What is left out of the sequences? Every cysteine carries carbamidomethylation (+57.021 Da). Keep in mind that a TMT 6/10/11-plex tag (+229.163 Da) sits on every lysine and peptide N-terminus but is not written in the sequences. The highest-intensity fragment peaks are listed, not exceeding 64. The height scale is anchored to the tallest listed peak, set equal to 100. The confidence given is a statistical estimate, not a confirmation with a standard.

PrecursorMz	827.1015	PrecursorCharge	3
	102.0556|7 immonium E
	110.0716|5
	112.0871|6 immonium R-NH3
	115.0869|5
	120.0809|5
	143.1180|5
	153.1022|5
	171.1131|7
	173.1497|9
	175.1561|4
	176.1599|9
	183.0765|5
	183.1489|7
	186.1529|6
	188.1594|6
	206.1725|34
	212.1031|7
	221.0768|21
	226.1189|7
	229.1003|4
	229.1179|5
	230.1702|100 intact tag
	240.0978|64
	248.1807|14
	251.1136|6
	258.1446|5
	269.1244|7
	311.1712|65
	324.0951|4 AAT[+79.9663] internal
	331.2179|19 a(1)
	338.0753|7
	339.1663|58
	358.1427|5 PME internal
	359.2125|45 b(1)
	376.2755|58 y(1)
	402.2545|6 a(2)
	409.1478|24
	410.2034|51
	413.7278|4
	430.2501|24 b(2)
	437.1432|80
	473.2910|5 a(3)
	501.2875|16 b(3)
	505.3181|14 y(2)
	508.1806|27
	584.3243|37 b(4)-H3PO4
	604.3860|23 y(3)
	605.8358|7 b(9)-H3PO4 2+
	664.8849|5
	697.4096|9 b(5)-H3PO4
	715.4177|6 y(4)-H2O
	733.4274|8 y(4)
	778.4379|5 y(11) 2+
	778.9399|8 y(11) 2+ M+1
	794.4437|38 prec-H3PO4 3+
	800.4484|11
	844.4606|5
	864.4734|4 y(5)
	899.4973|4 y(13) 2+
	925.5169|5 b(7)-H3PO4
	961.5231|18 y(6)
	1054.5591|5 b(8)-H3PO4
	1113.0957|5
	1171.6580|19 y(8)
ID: EAAT[+79.9663]LEVERPLPMEVEK, almost certain
Chemical formula: C100[13C]8H182N23[15N]2O36PS
Theoretical neutral mass: 2478.2847 Da
Explained intensity: 46%
Bonds covered: 12 of 16
Species: Homo sapiens
Order taken from the database: L5-E6, V7-R9, P10-L11

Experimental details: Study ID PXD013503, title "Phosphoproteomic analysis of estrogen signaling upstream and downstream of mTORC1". The sample analysed here came from Homo sapiens. Sample details: strain: MCF-7; material: cells; mixed conditions: estrogen; estrogen plus rapamycin. Data acquired on Q Exactive.